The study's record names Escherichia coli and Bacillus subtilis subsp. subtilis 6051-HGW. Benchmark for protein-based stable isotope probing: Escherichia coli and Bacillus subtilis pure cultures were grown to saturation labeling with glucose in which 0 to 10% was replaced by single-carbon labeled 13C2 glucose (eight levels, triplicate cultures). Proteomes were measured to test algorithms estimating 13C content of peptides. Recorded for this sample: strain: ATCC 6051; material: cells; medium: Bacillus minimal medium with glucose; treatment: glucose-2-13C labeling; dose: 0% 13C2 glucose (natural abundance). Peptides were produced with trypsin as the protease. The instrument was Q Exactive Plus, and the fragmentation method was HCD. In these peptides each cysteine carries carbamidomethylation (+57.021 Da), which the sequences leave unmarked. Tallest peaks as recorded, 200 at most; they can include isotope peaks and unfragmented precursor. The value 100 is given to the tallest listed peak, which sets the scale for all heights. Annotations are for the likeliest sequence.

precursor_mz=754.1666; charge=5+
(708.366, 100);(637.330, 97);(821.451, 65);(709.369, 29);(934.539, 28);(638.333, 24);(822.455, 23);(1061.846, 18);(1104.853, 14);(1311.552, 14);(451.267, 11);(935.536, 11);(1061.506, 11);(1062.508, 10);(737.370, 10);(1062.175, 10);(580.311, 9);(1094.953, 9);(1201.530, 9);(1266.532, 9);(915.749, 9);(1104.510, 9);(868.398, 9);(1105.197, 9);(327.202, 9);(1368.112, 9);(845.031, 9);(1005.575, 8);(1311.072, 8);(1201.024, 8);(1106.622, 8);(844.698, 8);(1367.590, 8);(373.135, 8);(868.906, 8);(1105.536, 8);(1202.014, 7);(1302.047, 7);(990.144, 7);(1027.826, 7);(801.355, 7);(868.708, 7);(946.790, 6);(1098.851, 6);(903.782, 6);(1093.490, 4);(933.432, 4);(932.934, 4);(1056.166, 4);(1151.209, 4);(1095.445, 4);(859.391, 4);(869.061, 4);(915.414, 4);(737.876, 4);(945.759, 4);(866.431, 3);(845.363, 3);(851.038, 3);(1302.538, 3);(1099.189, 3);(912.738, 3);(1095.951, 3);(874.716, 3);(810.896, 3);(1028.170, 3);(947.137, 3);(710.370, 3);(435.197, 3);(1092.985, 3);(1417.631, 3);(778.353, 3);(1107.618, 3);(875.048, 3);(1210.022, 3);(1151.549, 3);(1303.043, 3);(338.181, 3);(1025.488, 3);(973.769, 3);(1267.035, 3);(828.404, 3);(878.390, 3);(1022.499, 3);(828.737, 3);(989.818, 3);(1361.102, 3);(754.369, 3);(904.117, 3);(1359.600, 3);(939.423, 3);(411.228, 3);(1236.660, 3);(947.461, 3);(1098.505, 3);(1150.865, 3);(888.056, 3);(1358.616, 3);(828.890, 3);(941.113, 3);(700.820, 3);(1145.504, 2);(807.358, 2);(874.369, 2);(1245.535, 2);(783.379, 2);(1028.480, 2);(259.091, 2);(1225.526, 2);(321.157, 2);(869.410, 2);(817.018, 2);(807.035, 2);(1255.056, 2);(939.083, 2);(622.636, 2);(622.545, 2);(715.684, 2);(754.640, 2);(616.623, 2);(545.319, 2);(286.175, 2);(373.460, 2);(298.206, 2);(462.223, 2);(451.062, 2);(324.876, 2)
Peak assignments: 708.366 = y_6 | 637.330 = y_5 | 821.451 = y_7 | 709.369 = y_6 M+1 | 934.539 = y_8 | 638.333 = y_5 M+1 | 822.455 = y_7 M+1 | 1061.846 = y_27+++ M+1 | 1104.853 = y_28+++ M+1 | 451.267 = y_3 | 935.536 = y_8 M+1 | 1061.506 = y_27+++ | 1062.508 = y_27+++ M+3 | 737.370 = y_13++ | 1062.175 = y_27+++ M+2 | 580.311 = y_4 | 1104.510 = y_28+++ | 868.398 = y_15++ | 1105.197 = y_28+++ M+2 | 327.202 = b_3 | 1005.575 = y_9 | 1106.622 = y_10 | 373.135 = int NEE | 868.906 = y_15++ M+1 | 1105.536 = y_28+++ M+3 | 990.144 = y_25+++ M+1 | 1027.826 = y_26+++ | 946.790 = y_24+++ | 903.782 = y_23+++ | 933.432 = y_16++ M+1 | 932.934 = y_16++ | 859.391 = y_15-H2O++ | 737.876 = y_13++ M+1 | 810.896 = y_14++ | 710.370 = y_6 M+2 | 435.197 = int RYD | 1107.618 = y_10 M+1 | 338.181 = y_2 | 828.404 = y_21+++ | 828.737 = y_21+++ M+1 | 989.818 = y_25+++ | 904.117 = y_23+++ M+1 | 411.228 = y_7++ | 259.091 = int EE | 321.157 = y_2-NH3 | 869.410 = y_15++ M+2 | 286.175 = int TAI
Shortlist:
- IVNEETNEELIRYDLAEDFSIETAIIAGELYR and a calcium ion in place of two protons (+37.947 Da), position not fixed by the fragments (90%)
Source protein: General stress protein 16U (yceD, P80875)
Observed mass: 3765.797 Da